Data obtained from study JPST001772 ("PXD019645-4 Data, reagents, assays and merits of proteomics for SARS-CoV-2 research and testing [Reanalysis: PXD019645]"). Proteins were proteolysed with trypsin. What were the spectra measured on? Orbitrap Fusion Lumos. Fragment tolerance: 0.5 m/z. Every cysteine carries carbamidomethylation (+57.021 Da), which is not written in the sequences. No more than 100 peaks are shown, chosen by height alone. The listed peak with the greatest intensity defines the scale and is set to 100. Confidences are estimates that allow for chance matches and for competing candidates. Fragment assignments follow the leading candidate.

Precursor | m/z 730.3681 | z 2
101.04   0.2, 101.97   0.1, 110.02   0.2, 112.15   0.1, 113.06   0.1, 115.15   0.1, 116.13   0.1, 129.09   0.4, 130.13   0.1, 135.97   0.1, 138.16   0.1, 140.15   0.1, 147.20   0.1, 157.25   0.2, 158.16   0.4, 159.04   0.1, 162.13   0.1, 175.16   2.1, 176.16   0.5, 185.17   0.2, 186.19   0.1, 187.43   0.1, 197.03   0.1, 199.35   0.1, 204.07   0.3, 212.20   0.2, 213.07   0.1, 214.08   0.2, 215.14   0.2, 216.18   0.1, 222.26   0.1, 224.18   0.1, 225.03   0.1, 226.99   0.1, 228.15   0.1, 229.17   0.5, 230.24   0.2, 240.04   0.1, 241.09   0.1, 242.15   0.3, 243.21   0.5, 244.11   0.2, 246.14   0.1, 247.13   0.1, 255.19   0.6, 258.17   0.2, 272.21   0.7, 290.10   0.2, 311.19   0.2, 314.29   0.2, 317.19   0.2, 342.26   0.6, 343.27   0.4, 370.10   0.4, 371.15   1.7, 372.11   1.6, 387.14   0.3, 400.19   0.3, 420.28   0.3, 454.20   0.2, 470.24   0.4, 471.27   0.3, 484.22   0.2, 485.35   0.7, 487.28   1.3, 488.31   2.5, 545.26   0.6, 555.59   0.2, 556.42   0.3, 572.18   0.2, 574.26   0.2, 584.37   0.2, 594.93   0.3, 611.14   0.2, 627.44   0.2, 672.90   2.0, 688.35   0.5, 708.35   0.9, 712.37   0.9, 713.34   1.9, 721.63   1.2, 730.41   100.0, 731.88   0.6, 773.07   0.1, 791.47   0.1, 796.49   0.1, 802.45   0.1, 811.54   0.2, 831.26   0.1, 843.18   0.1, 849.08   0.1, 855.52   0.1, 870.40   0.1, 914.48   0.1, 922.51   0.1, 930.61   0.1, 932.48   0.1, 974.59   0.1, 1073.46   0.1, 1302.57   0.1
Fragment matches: 175.16 is y1+ | 672.90 is y11++ | 721.63 is p-H2O++ | 712.37 is y6+ | 158.16 is y1-NH3+ | 370.10 is b3-NH3+ | 387.14 is b3+ | 110.02 is immonium H | 157.25 is y1-H2O+ | 811.54 is y7+ | 922.51 is a8+ | 1073.46 is y9+ | 135.97 is immonium Y | 974.59 is y8+ | 932.48 is b8-H2O+
Possible identities:
1. DRDVYVTTHTPR, 95%
Mods: none; Chemical formula: C62H98N20O21; Precursor error: +0.1 ppm; Explained intensity: 6%; Bond coverage: 6 of 11; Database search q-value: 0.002; Measured neutral mass: 1458.722 Da; Order taken from the database: R2-D3, T7-P11